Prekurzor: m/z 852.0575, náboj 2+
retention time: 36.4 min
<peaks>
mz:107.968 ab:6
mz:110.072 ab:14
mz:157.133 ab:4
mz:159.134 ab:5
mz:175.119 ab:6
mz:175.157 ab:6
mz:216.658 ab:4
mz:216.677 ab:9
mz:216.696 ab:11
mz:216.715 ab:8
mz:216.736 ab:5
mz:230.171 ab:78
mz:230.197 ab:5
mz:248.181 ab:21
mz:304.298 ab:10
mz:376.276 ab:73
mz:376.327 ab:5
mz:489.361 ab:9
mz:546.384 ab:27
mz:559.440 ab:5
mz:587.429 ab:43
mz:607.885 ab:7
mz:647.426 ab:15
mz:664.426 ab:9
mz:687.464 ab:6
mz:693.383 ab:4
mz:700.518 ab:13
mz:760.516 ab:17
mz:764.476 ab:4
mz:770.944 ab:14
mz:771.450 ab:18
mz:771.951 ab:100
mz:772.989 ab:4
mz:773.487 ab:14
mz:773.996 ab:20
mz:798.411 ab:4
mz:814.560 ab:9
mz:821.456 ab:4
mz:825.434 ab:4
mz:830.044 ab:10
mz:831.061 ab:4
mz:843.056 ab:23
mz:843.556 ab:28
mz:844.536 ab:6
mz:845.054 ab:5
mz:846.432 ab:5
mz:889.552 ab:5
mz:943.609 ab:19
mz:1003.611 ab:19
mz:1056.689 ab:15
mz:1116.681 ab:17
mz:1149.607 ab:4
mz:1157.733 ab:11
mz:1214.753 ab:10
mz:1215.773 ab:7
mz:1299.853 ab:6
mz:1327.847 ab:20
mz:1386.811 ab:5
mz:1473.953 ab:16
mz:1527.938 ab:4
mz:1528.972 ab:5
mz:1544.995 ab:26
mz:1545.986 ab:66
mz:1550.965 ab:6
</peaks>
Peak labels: y1 = 376.276; y2 = 489.361; y3 = 546.384; y4 = 647.426; y5 = 760.516; y6 = 889.552; y7 = 1003.611; y8 = 1116.681; b1 = 587.429; b2 = 700.518; b3 = 814.560; b4 = 943.609; b5 = 1056.689; b6 = 1157.733; b7 = 1214.753; b7^2 = 607.885; b8 = 1327.847; b8^2 = 664.426; a1 = 559.440; a8 = 1299.853; precursor-H2O^2 = 843.056; precursor-NH3^2 = 843.556; cleaved tag = 230.171
Sequence: (tmt)-K(tmt)INELTGIK(tmt)
Match confidence: 0.99
Calculated mass: 1702.0961 Da | Backbone bonds with an ion: 8 of 8 | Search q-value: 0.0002 | Species: Rattus norvegicus | Measured neutral mass: 1702.100 Da | Residues the ladder does not order: none

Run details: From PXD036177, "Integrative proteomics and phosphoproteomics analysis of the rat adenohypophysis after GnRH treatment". Sample source (organism): Rattus norvegicus. The sample: material: adenohypophysis; multiplexed conditions: negative control and GnRH (gonadorelin) treated. Digested with trypsin. MS2 spectra: HCD, acquired on Q Exactive HF.